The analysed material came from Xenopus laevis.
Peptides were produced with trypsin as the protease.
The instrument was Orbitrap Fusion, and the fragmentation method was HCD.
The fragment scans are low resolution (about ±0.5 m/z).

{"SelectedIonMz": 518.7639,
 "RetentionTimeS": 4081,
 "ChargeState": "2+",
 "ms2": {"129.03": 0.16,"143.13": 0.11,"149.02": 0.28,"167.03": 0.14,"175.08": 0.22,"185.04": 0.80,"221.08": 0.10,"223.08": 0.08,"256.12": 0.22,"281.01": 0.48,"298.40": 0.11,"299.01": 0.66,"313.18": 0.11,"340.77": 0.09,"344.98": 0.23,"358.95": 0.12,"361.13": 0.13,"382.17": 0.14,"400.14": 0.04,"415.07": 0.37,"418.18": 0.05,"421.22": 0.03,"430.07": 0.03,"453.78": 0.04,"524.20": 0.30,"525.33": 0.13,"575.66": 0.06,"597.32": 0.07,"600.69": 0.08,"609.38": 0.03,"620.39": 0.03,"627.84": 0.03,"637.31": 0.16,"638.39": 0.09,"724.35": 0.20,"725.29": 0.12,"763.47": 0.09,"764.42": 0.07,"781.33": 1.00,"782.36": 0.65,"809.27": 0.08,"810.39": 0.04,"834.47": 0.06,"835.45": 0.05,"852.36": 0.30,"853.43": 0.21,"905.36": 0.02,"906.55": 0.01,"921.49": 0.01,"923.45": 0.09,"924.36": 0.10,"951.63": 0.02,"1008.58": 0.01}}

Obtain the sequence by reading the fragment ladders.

A neutral mass of 1035.513 Da follows from the precursor at m/z 518.7639 with charge 2+.

We read the y series from the C-terminus, starting from water plus a proton (19.018):
y1 175.08: +156.06 = R
y2 361.13: +186.05 = W
y3 524.20: +163.07 = Y
y4 637.31: +113.11 = L/I
y5 724.35: +87.04 = S
y6 781.33: +56.98 = G
y7 852.36: +71.03 = A
y8 923.45: +71.09 = A
Going from the last y ion to the whole peptide (MH+): 113.07 = maybe L/I

b series from the N-terminal end, starting value H+ (1.007):
b2 185.04: +184.03 = possibly A + L/I, or P + S (order not shown)
b3 256.12: +71.08 = A
b4 313.18: +57.06 = G
b5 400.14: +86.96 = S

That gives [113.07]AAGSLYWR; these steps do not settle the rest. Mass does not tell L from I, so L stands for either.

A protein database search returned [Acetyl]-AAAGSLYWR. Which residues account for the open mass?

Gap 113.07 -> [Acetyl]-A (113.048)
Total: 1035.514 Da calculated, 1035.513 Da from the precursor.

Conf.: 99%
Interpreted peaks:
167.03: b2-H2O
175.08: y1
185.04: b2
256.12: b3
313.18: b4
361.13: y2
382.17: b5-H2O
400.14: b5
524.20: y3
525.33: y3 M+1
620.39: y4-NH3
637.31: y4
638.39: y4 M+1
724.35: y5
781.33: y6
782.36: y6 M+1
852.36: y7
905.36: y8-H2O
923.45: y8